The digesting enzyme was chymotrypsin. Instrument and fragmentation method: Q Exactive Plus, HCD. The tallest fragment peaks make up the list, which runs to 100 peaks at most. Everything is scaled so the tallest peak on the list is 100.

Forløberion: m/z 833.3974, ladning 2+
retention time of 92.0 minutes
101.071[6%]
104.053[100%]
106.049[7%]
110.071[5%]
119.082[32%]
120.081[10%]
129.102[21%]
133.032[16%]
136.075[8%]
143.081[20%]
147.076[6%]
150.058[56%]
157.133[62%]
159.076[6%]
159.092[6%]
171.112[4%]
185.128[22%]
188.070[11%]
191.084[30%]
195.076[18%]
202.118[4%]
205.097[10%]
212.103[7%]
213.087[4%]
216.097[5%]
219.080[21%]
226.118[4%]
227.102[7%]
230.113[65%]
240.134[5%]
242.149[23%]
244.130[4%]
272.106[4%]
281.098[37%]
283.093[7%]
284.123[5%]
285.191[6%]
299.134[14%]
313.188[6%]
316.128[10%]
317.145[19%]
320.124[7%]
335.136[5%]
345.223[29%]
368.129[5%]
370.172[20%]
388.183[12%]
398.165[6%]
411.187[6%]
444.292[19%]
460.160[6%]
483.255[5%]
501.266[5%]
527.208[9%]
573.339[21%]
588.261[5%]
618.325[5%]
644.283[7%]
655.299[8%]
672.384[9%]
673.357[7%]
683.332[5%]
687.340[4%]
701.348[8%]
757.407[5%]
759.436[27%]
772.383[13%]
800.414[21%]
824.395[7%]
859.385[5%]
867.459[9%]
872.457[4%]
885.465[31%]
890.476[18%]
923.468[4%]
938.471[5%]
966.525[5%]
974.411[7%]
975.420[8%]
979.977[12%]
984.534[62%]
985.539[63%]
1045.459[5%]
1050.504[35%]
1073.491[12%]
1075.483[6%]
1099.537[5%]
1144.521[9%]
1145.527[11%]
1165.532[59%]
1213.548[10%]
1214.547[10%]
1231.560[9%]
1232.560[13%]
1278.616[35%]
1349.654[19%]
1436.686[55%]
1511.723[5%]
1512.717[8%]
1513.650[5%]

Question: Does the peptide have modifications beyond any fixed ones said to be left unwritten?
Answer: Yes. On the peptide: carbamidomethylation on C7.

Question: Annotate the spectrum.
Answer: 345.223 = y3 +GRL | 444.292 = y4 +V | 573.339 = y5 +E | 759.436 = y7 +SV | 890.476 = y8 +M | 1050.504 = y9 +C[Carbamidomethyl] | 1165.532 = y10 +D | 1278.616 = y11 +L | 1349.654 = y12 +A | 1436.686 = y13 +S | 230.113 = b2 +TQ | 317.145 = b3 +S | 388.183 = b4 +A | 501.266 = b5 +L | 872.457 = y8-H2O | 212.103 = b2-H2O | 213.087 = b2-NH3 | 299.134 = b3-H2O | 370.172 = b4-H2O | 483.255 = b5-H2O | 202.118 = a2 | 824.395 = precursor-H2O++ | 101.071 = Q immonium | 104.053 = M immonium

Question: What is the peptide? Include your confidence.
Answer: TQSALDC[Carbamidomethyl]MSVEVGRL (almost certain, 99%)